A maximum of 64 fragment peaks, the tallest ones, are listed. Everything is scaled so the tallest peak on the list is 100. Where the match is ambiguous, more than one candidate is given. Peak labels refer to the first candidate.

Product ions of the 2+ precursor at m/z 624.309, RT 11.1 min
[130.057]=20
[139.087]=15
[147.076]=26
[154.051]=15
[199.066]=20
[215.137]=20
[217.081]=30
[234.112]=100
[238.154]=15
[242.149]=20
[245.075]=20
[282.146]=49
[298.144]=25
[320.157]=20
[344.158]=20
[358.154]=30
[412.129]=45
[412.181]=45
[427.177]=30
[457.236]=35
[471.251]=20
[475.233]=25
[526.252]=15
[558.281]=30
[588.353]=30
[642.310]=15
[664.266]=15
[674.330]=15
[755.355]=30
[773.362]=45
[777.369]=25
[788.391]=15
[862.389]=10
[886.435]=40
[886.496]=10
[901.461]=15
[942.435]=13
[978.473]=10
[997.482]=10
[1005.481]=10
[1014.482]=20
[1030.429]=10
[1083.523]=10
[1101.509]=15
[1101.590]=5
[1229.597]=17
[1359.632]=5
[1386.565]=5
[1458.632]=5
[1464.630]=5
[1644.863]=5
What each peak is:
m/z 147.076: y1 +Q
m/z 234.112: y2 +S
m/z 777.369: y7
m/z 1005.481: y9 +DL
m/z 358.154: b3 +IED
m/z 471.251: b4 +L
m/z 558.281: b5 +S
m/z 773.362: b7 +SQ
m/z 886.435: b8 +L
m/z 217.081: y2-NH3
m/z 344.158: y3-H2O
m/z 457.236: y4-H2O
m/z 755.355: b7-H2O
m/z 997.482: b9-NH3
m/z 1083.523: b10-H2O
m/z 215.137: a2
m/z 242.149: int QL
m/z 245.075: int ED
Top candidate: IEDLSSQLQSQ, probability 0.70; IEDLSSQIQSQ, probability 0.25
Mass alone cannot separate the I and L versions.
Neutral mass: 1246.603 Da

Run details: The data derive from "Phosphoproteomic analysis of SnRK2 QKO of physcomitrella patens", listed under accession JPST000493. Sample conditions: organism: Physcomitrella patens. Digestion protease: trypsin. For these measurements the instrument was TripleTOF 5600.